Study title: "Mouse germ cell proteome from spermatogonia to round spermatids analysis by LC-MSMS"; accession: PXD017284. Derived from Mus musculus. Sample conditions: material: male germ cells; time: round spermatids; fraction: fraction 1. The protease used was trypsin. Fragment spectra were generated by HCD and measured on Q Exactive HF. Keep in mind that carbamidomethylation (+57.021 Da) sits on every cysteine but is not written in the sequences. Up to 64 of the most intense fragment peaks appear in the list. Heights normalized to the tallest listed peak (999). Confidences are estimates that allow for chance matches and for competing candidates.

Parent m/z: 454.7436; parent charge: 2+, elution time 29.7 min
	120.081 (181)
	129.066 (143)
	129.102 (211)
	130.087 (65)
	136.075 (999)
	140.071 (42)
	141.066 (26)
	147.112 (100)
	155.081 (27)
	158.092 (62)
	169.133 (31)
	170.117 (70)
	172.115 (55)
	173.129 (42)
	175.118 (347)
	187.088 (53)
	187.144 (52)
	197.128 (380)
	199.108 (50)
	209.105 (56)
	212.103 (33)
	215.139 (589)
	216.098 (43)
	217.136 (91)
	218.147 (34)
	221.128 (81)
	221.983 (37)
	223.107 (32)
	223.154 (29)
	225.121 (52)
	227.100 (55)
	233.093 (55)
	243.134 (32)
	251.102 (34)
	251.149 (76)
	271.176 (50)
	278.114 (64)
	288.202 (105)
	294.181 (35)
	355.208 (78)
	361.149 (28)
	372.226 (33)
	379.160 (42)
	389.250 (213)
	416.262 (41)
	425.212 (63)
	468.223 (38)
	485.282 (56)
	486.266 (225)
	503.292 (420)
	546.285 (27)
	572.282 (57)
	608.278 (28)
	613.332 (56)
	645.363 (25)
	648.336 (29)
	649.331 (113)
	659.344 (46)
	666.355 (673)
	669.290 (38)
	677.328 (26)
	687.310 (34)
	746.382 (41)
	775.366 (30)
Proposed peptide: EIYNTIR, 50% / ELYNTIR, 50%
Measured neutral mass: 907.473 Da
Marked peaks for the leading candidate:
mz,ion
136.075,imm(Y)
158.092,y1-17
175.118,y1
215.139,a2
216.098,NT internal
225.121,b2-18
243.134,b2
271.176,y2-17
278.114,YN internal
288.202,y2
361.149,YNT-18 internal
372.226,y3-17
379.160,YNT internal
389.250,y3
485.282,y4-18
486.266,y4-17
503.292,y4
649.331,y5-17
666.355,y5